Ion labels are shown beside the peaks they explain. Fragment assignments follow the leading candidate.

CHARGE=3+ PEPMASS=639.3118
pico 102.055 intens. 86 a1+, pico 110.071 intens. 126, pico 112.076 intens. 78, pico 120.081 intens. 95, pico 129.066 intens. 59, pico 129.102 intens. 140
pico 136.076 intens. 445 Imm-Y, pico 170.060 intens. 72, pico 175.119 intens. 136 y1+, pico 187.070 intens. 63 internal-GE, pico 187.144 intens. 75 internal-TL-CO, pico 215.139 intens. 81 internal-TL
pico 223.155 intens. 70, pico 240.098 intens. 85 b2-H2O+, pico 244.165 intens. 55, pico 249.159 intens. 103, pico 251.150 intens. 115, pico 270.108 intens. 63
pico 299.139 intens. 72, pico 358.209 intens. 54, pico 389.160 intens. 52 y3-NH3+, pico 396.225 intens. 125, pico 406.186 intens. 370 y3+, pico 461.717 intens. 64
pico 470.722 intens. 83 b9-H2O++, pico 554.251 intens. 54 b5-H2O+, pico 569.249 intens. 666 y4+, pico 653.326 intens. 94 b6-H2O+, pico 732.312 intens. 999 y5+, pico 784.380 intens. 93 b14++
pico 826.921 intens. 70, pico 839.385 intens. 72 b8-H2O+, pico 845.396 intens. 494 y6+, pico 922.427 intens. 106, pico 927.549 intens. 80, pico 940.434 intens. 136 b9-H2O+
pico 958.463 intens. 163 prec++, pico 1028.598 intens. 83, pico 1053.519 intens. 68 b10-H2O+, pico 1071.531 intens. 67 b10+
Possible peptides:
  EQGKEVGETLLYYGC[+71.0371]R | 40%
Measured neutral mass: 1914.914 Da

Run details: The sample was obtained from Mus musculus. The sample: genotype: wild type; material: intestine; extract: integral membrane fraction (carbonate-extracted); time: adult. Proteolysis: trypsin.